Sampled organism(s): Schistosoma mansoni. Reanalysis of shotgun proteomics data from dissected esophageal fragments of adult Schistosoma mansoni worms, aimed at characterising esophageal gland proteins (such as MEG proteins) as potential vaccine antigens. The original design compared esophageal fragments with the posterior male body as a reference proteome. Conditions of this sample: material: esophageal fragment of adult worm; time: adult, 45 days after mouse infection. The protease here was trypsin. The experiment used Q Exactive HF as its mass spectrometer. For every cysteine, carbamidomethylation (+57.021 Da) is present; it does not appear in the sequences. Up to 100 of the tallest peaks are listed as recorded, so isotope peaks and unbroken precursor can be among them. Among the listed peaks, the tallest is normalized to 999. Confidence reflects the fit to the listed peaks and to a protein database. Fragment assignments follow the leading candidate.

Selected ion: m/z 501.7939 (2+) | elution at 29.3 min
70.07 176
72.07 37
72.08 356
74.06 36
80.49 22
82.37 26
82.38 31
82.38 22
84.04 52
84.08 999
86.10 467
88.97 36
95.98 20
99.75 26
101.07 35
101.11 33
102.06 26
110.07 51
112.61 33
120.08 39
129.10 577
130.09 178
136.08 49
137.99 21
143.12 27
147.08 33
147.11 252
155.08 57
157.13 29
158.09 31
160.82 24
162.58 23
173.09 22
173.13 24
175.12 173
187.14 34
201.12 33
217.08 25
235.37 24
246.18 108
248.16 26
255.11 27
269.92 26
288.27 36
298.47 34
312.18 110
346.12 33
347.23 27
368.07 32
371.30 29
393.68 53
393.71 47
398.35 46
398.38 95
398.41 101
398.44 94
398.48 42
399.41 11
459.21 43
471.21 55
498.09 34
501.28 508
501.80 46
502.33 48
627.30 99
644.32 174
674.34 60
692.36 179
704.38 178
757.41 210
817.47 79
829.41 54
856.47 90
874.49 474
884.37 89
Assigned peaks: 84.08 Imm-K-NH3, 129.10 y(1)-H2O, 874.49 y(8), 86.10 Imm-L/I, 72.08 Imm-V, 147.11 y(1), 757.41 b(7), 704.38 y(6), 130.09 y(1)-NH3, 644.32 b(6), 246.18 y(2), 627.30 b(6)-NH3, 856.47 b(8), 817.47 y(7), 84.04 Imm-E-H2O, 501.80 p++, 459.21 internal ISEE, 346.12 internal SEE, 101.11 a(1), 102.06 Imm-E
Possible peptides:
- KGISEELVK, probability 0.99
Modified residues: none | Calculated mass: 1001.5757 Da | Error: -2.5 ppm | Explained intensity: 59% | Backbone bonds with an ion: 6 of 8 | Protein match: Large ribosomal subunit protein eL24 (G4VLF7)